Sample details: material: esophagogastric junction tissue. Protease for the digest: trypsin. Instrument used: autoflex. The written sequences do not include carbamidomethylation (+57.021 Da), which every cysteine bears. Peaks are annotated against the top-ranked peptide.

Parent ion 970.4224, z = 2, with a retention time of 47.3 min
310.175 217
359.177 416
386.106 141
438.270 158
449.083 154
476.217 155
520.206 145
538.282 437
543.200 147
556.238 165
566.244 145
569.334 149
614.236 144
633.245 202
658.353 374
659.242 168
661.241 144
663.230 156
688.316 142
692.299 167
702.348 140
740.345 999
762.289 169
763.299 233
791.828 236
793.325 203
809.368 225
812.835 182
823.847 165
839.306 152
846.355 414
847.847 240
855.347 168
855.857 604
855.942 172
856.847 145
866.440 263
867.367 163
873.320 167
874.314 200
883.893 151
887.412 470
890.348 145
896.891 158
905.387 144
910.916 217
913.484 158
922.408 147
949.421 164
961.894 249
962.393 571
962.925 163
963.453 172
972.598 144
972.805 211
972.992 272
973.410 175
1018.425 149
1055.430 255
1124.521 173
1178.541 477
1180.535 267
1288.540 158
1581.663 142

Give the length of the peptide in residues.
Length: 16 residues.

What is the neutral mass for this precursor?
1938.830 Da [(m/z − 1.00728) × 2].

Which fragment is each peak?
740.345 y6, 1178.541 y10, 887.412 y7, 538.282 y4, 359.177 b3, 846.355 y14-H2O²⁺, 961.894 precursor-NH3²⁺, 310.175 y2, 633.245 b5, 762.289 b6, 855.347 y14²⁺, 873.320 b8-NH3, 890.348 b8, 1581.663 y13

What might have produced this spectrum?
MVQCNEGAYFSDDIYK
Posterior probability: 90%